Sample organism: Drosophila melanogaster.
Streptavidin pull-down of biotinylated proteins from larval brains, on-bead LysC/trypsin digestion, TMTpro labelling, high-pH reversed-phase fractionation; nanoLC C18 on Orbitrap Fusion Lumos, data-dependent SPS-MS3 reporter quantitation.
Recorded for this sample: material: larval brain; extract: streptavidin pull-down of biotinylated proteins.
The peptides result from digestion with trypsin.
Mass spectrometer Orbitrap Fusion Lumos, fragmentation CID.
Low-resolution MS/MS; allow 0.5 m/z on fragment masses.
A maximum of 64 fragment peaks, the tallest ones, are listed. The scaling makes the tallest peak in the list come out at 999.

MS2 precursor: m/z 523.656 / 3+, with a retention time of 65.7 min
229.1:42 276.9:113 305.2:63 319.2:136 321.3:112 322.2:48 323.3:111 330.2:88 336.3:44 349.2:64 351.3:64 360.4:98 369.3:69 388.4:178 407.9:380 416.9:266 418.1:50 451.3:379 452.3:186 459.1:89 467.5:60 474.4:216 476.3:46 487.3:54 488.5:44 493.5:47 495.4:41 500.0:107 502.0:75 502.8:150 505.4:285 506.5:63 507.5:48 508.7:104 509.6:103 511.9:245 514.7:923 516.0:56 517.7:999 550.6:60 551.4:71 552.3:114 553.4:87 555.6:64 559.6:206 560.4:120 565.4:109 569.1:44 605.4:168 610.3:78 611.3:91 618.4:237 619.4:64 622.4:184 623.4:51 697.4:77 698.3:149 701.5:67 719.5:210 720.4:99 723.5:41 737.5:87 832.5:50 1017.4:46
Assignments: precursor-H2O+++ (517.7); b(5)-H2O++ (407.9); y(1) (451.3); b(2) (505.4); b(5)++ or y(5)-H2O++ (416.9); b(3) (618.4); b(6)++ (474.4); b(4) (719.5); y(3) (622.4); y(3)-NH3 (605.4); b(7)++ (502.8); y(2) (565.4); b(4) iso1 (720.4); b(4)++ or y(4)-H2O++ (360.4); y(4) (737.5); y(4)++ (369.3); b(4)-H2O (701.5); b(3) iso1 (619.4); b(4)-H2O++ (351.3); b(2) iso1 (506.5); b(2)-H2O (487.3); y(3) iso1 (623.4); b(5) (832.5); y(6)++ (476.3)
Shortlist: {"[+304.2071]-SIITLDGNK[+304.2071]": "99%"}
Modified residues: a TMTpro tag on the N-terminus and a TMTpro tag on K9 | Calculated mass: 1567.9431 Da | Intensity explained: 50% | Bonds covered: 7 of 8 | Source protein: Fatty acid-binding protein, muscle (fabp, Q8INK3) | Location: 82-90 | Protein's organism: Drosophila melanogaster | Observed mass: 1567.946 Da